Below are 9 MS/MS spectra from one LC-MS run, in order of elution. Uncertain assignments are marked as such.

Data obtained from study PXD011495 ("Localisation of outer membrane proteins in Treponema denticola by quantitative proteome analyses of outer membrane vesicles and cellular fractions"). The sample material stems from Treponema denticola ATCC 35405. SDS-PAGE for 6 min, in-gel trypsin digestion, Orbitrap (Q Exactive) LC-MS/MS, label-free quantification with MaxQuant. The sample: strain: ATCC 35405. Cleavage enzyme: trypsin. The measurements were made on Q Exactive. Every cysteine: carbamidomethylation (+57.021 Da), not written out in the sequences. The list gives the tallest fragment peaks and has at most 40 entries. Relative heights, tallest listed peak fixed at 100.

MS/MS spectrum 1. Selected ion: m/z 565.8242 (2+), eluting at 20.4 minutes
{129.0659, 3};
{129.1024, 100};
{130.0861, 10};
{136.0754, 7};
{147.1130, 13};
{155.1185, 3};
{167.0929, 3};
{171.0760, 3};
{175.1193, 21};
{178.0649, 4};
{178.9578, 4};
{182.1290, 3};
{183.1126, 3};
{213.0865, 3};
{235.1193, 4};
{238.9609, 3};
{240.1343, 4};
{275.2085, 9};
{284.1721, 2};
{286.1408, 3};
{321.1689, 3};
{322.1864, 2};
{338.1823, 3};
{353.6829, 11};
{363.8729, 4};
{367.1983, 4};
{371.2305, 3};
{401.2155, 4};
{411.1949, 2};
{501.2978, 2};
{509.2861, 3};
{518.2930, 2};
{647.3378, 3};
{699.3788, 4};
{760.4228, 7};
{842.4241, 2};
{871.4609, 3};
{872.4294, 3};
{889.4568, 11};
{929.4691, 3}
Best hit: IKELENEKK (0.99)
Labelled peaks: y1 (147.1130); y2 (275.2085); y4 (518.2930); y5 (647.3378); y6 (760.4228); y7 (889.4568); y8^2 (509.2861); b3 (371.2305); y1-H2O (129.1024); y1-NH3 (130.0861); y7-H2O (871.4609)

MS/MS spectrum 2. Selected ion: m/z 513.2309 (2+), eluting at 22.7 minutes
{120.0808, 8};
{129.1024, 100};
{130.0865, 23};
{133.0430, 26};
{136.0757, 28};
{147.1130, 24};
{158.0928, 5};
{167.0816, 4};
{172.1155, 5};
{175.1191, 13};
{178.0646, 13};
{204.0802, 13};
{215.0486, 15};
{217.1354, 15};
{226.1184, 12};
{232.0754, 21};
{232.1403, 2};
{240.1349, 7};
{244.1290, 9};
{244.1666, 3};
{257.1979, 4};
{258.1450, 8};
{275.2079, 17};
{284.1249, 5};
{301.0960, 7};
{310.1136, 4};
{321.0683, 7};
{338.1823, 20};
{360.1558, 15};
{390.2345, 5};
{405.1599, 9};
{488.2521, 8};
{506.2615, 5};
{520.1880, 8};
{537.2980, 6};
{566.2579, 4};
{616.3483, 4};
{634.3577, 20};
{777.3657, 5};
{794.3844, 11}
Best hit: ACCPFDKK (0.98)
Labelled peaks: y1 (147.1130); y2 (275.2079); y3 (390.2345); y4 (537.2980); y5 (634.3577); y6 (794.3844); b2 (232.0754); y1-H2O (129.1024); y1-NH3 (130.0865); y2-H2O (257.1979); y5-H2O (616.3483); y6-NH3 (777.3657); a2 (204.0802); int. PFD (360.1558); int. CPF (405.1599); int. PFDK (488.2521); int. CPFD (520.1880); Imm-F (120.0808); Imm-C(cam) (133.0430)

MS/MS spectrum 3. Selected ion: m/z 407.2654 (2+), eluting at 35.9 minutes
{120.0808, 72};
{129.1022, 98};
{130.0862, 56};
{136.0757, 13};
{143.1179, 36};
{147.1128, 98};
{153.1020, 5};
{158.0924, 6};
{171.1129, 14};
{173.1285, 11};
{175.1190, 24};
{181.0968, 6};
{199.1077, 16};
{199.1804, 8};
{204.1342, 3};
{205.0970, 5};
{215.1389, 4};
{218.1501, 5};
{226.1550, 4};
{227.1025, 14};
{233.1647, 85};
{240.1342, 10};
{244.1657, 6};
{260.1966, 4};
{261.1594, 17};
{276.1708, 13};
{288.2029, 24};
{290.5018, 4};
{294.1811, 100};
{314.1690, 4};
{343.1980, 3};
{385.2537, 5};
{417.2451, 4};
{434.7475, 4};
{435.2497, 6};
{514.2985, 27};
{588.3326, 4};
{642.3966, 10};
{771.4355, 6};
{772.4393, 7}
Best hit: unassigned

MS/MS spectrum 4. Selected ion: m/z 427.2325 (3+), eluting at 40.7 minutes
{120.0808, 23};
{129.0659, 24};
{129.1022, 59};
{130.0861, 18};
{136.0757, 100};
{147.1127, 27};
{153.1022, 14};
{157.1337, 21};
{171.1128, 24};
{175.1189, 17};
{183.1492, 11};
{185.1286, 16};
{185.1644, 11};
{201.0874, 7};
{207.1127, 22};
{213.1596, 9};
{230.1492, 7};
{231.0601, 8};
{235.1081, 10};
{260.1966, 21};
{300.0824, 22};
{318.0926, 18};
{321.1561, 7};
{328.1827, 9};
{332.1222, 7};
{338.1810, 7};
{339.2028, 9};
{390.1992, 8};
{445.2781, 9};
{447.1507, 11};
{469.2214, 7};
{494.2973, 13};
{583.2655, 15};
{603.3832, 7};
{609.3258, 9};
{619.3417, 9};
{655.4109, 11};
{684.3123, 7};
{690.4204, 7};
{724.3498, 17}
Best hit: LKVGTPTNMYR (0.90)
Labelled peaks: y1 (175.1189); y2 (338.1810); y3 (469.2214); y4 (583.2655); y5 (684.3123); y2-NH3 (321.1561); Imm-Y (136.0757)

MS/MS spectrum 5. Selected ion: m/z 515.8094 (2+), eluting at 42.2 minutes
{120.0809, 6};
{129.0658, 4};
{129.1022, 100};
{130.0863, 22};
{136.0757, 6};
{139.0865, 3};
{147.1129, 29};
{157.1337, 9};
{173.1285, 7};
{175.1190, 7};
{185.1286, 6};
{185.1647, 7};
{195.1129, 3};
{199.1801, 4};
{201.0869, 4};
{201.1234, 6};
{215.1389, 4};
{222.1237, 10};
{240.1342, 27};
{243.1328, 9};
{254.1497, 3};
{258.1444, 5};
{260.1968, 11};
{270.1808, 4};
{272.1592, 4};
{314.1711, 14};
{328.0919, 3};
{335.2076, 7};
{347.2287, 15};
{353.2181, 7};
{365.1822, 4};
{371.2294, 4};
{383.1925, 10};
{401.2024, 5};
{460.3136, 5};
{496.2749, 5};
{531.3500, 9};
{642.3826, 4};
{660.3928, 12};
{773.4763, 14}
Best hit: EKLEALSIK (0.99)
Labelled peaks: y1 (147.1129); y2 (260.1968); y3 (347.2287); y4 (460.3136); y5 (531.3500); y6 (660.3928); y7 (773.4763); b2 (258.1444); b3 (371.2294); y1-H2O (129.1022); y1-NH3 (130.0863); y6-H2O (642.3826); b2-H2O (240.1342); b3-H2O (353.2181); int. ALS-H2O (254.1497); int. ALS (272.1592); int. LEA (314.1711); int. EALS (401.2024)

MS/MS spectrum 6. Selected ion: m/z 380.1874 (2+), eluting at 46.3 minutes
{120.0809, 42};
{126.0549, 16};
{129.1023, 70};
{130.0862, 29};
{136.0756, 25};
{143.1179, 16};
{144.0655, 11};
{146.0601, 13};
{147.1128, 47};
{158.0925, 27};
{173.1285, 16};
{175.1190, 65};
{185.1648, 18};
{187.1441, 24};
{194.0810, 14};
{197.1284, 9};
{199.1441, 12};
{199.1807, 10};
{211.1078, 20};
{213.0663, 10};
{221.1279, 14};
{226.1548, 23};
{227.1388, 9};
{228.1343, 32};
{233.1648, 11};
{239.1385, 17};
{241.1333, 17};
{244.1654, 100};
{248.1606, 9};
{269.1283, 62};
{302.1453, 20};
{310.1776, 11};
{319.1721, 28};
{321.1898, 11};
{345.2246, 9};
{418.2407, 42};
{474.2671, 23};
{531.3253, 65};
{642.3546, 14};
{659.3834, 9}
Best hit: unknown

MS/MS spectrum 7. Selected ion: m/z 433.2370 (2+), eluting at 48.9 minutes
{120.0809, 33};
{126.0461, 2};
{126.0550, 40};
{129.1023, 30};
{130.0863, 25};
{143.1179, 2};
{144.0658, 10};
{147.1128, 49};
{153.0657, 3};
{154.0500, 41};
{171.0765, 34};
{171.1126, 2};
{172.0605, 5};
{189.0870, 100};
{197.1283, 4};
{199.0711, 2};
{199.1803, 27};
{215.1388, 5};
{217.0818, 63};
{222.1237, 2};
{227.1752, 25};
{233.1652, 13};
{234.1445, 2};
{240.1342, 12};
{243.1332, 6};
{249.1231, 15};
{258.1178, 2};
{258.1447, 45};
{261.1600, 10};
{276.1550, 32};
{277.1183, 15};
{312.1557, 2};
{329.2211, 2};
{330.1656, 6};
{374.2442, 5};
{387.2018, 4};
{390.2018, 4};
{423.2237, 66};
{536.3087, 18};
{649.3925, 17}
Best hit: SELIFEK (0.85); else other (0.15)
Labelled peaks: y1 (147.1128); y2 (276.1550); y3 (423.2237); y4 (536.3087); y5 (649.3925); b2 (217.0818); b3 (330.1656); y1-H2O (129.1023); y1-NH3 (130.0863); y2-H2O (258.1447); b2-H2O (199.0711); b3-H2O (312.1557); a2 (189.0870); int. LI-CO (199.1803); int. EL-CO (215.1388); int. LI (227.1752); int. IF-CO (233.1652); int. EL (243.1332); int. FE-CO (249.1231); int. IF (261.1600); int. FE (277.1183); int. LIF (374.2442); int. IFE (390.2018); Imm-F (120.0809)

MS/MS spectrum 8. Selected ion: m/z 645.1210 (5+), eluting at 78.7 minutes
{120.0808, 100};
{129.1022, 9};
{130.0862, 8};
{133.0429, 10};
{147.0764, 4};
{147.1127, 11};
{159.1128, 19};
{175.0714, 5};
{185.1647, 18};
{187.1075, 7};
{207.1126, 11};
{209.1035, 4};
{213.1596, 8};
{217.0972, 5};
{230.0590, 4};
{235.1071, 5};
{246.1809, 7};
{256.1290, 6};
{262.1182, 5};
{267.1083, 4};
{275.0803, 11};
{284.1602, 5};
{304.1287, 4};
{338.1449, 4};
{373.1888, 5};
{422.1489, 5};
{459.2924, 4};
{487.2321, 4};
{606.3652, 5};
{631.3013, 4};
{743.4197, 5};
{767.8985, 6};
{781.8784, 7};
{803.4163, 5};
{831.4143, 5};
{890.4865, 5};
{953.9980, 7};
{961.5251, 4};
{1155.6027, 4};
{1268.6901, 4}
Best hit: no peptide assigned

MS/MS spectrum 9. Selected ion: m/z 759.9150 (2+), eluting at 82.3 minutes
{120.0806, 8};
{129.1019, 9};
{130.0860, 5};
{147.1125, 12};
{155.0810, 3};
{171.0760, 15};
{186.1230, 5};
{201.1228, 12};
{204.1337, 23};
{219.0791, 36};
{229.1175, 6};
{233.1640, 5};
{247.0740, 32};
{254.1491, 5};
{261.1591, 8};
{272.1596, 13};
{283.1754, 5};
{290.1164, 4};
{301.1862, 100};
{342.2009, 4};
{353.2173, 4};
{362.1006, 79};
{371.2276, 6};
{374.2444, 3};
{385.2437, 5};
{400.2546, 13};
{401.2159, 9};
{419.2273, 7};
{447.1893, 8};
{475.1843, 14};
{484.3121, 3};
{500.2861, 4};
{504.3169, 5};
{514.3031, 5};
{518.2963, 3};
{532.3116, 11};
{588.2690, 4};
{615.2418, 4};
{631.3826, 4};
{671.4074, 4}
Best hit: no confident match